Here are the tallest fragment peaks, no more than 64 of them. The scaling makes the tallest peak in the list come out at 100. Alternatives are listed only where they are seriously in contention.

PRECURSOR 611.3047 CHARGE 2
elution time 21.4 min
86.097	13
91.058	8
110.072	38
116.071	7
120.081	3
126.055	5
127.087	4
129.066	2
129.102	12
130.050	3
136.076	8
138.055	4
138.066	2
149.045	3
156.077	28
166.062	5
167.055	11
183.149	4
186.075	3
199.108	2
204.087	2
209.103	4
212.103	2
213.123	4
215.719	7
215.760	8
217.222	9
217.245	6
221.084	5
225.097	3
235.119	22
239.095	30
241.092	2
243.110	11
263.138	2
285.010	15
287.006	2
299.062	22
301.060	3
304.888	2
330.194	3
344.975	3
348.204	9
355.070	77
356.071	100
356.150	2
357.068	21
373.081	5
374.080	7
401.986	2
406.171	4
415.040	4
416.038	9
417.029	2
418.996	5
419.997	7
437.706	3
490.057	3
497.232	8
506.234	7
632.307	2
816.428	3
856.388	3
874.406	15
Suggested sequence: IPHPNSGIYSH
Confidence: very high
Also possible: nothing close
Modifications: none | Error: +0.8 ppm | Explained intensity: 26% | Bond coverage: 5 of 10 | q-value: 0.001 | Protein: Zasp-like motif domain-containing protein (HERILL_LOCUS6172, A0A7R8YRT3) | Protein positions: 198-208 | Organism: Hermetia illucens | Measured neutral mass: 1220.595 Da | Order not fixed by the main ion series: I1-P2, P4-I8
Ion assignments: imm. L/I = 86.097 | imm. H = 110.072 | imm. Y = 136.076 | y1-H2O = 138.066 | y1 = 156.077 | a2 = 183.149 | y2-H2O = 225.097 | y2 = 243.110 | b3-H2O = 330.194 | b3 = 348.204 | y3 = 406.171 | y8²⁺ = 437.706 | y9-H2O²⁺ = 497.232 | y9²⁺ = 506.234 | internal PNSGIY = 632.307 | b8 = 816.428 | y8-H2O = 856.388 | y8 = 874.406

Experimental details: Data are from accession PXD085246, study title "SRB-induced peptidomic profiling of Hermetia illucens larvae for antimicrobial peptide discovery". Taxon: Hermetia illucens. Conditions of this sample: material: whole larvae; time: fifth-instar larvae, 24 h after challenge; treatment: untreated control; extract: 8 M urea lysate, ultrafiltration filtrate (peptides). The peptides went into the measurement without being digested by a protease. Data were collected with HCD fragmentation on Q Exactive HF-X.